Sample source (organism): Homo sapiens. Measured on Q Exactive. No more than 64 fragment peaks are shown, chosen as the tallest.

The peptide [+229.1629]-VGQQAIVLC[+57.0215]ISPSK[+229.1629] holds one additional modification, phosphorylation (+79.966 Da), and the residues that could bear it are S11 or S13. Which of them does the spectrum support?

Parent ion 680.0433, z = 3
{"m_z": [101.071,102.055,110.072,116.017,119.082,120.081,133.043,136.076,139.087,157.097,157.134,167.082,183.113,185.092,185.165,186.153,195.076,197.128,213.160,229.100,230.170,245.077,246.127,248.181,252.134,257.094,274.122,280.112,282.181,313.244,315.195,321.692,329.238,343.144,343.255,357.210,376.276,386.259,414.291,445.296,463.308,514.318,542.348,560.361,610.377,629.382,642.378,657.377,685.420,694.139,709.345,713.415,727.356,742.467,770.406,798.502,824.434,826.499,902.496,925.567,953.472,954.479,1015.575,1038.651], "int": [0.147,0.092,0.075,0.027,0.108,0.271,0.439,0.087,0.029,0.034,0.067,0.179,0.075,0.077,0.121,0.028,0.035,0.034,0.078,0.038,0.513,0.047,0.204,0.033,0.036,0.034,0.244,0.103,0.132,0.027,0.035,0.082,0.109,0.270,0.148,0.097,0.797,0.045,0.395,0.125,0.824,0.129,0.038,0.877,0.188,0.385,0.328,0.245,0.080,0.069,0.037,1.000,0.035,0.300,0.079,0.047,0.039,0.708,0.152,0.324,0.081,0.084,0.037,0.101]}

The signal assigned to y2 at 463.308 and y3 at 560.361 is compatible with S11 and not with S13. Position of the modification: S11. Written out: [+229.1629]-VGQQAIVLC[+57.0215]IS[+79.9663]PSK[+229.1629].

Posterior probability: 99%
Identified fragments: 376.28 -> y1, 463.31 -> y2, 560.36 -> y3, 727.36 -> y4, 329.24 -> b1, 386.26 -> b2, 514.32 -> b3, 642.38 -> b4, 713.42 -> b5, 826.50 -> b6, 925.57 -> b7, 1038.65 -> b8, 445.30 -> y2-H2O, 542.35 -> y3-H2O, 629.38 -> y4-H3PO4, 709.35 -> y4-H2O, 315.20 -> y4-H3PO4 2+, 742.47 -> y5-H3PO4, 902.50 -> y6-H3PO4, 1015.58 -> y7-H3PO4, 685.42 -> a5, 798.50 -> a6, 157.10 -> internal-PS-CO, 167.08 -> internal-PS-H2O, 185.09 -> internal-PS, 185.17 -> internal-IV-CO, 213.16 -> internal-IV, 246.13 -> internal-LC[+57.0215]-CO, 274.12 -> internal-LC[+57.0215], 101.07 -> immonium Q, 133.04 -> immonium C(cam), 230.17 -> whole tag